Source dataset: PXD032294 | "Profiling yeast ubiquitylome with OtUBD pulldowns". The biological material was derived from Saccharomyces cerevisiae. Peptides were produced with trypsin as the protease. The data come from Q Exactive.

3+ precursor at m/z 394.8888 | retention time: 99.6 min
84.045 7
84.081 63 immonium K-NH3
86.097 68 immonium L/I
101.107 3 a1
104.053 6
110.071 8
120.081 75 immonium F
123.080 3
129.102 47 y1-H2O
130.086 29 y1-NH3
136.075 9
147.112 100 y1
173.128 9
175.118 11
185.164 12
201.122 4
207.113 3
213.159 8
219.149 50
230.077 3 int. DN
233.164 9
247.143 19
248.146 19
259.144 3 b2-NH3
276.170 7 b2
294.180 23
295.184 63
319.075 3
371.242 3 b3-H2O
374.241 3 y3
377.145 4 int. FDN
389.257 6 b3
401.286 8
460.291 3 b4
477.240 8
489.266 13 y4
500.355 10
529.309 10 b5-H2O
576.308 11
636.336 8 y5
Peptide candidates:
1. KFLASFDNLK [very strong, 99%]
Monoisotopic mass: 1181.6445 Da
Error: +0.1 ppm
Observed mass: 1181.645 Da
Residues the ladder does not order: K1-F2, N8-L9